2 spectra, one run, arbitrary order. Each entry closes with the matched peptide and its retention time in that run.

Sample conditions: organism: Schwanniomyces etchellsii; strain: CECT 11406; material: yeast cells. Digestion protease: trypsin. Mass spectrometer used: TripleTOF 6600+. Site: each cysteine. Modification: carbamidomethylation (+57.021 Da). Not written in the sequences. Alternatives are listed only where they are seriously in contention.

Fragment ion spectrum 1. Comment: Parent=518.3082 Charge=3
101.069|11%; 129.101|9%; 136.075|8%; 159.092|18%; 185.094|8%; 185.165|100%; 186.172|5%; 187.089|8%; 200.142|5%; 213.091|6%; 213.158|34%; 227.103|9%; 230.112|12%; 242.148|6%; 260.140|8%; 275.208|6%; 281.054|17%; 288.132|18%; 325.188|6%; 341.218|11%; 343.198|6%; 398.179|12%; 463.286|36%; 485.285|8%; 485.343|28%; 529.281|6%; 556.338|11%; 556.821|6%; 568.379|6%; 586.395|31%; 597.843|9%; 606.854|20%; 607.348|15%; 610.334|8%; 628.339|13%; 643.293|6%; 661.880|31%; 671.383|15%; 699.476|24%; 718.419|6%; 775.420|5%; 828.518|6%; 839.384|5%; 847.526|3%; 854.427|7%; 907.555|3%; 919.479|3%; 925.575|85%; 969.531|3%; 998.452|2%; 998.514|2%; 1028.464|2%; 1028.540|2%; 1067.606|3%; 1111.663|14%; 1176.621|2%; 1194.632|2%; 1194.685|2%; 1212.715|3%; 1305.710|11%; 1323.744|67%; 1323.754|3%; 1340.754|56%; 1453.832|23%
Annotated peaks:
275.208 y2
485.343 y4
586.395 y5
699.476 y6
828.518 y7
925.575 y8
463.286 y8++
1111.663 y9
556.338 y9++
1212.715 y10
606.854 y10++
1340.754 y11
1453.832 y12
485.285 y12+++
213.158 b2
341.218 b3
628.339 b5
854.427 b7
129.101 y1-H2O
568.379 y5-H2O
907.555 y8-H2O
1194.685 y10-H2O
597.843 y10-H2O++
1323.744 y11-NH3
661.880 y11-H2O++
718.419 y12-H2O++
610.334 b5-H2O
185.165 a2
227.103 int PE
230.112 int QT
242.148 int LQ
260.140 int TW-CO
288.132 int TW
325.188 int LQT-H2O
343.198 int LQT
159.092 immonium W
Best candidate: VLQTWPEITPLKK, high
Retention time: 22.8 min

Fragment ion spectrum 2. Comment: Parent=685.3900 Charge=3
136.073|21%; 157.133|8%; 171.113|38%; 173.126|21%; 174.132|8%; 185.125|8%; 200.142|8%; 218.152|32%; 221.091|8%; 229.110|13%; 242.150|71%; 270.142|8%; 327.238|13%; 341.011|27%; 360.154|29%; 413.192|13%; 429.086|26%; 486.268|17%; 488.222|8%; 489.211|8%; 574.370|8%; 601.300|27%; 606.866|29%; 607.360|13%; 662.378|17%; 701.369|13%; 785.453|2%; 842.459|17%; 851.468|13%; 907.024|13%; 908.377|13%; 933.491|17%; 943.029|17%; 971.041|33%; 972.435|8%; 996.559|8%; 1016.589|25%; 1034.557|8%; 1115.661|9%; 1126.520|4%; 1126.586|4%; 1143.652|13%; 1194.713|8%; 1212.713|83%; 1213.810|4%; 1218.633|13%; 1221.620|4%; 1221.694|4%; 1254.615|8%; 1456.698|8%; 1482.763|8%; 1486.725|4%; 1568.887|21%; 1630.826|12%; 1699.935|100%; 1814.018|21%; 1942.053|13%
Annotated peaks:
218.152 y2
1016.589 y9
1115.661 y10
1212.713 y11
606.866 y11++
1568.887 y14
1699.935 y15
907.024 y16++
971.041 y18++
171.113 b2
242.150 b3
486.268 b5
601.300 b6
842.459 b8
1194.713 y11-H2O
662.378 y12-NH3++
Best candidate: LGAIMDLQPVSEIIKVEAK, high
Retention time: 33.0 min